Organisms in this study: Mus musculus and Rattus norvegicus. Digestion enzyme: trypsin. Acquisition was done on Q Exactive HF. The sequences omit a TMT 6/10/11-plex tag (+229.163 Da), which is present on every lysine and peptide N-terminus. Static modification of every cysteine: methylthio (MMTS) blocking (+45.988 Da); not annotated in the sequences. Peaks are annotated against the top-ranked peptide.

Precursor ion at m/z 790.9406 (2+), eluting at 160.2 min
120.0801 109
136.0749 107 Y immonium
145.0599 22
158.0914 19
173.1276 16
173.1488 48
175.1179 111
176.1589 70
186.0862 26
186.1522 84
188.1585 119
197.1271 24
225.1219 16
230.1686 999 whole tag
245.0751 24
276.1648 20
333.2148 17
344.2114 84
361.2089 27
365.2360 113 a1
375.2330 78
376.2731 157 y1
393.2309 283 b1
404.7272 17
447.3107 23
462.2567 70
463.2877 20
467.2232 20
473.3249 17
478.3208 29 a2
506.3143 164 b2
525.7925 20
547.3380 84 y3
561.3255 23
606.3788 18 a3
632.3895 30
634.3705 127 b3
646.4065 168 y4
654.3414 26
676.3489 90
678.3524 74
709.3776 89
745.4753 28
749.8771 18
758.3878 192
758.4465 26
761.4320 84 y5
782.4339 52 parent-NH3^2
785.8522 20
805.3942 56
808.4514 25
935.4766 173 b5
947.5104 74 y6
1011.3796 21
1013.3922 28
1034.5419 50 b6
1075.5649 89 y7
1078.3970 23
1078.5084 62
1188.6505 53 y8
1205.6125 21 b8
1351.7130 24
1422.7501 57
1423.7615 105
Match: YLQWDVGNK
Confidence: confident
Modified residues: only the fixed ones; Calculated mass: 1579.8764 Da; Mass error: -6.2 ppm; Explained intensity: 57%; Backbone bonds with an ion: 7 of 8; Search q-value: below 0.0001; Protein match: tRNA methyltransferase 10 homolog C (Trmt10c, Q5U2R4); Position in protein: 336-344; Species: Rattus norvegicus